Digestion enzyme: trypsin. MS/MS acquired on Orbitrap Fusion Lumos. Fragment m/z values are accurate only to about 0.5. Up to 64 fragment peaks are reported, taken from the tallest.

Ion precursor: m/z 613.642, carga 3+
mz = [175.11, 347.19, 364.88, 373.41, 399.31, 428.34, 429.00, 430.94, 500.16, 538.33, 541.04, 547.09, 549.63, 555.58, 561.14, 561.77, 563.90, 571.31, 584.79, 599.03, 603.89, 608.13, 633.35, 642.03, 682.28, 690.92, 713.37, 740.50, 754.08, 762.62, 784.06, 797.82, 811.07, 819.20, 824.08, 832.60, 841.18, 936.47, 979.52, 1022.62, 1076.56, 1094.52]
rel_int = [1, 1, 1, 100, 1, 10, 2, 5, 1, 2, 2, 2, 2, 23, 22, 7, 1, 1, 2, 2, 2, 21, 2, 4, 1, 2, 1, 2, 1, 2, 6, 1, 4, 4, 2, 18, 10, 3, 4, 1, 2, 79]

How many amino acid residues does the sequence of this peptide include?
Residue count: 16.

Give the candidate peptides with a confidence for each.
{"SAPSVDRHEDLRETAR": 0.99}

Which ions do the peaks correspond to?
373.41 is y(6)++, 1094.52 is b(10), 561.14 is y(14)+++, 428.34 is y(10)+++, 841.18 is y(14)++, 430.94 is y(7)++, 642.03 is y(10)++, 979.52 is b(9), 584.79 is y(15)+++, 1076.56 is b(10)-H2O

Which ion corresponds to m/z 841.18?
The peak at m/z 841.18 comes from y(14)++, that is, the last 14 residues (PSVDRHEDLRETAR), charge 2+.

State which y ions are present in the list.
y6, y7, y10, y14 and y15.

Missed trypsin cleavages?
The chain stayed uncut after R7 and R12, which makes 2.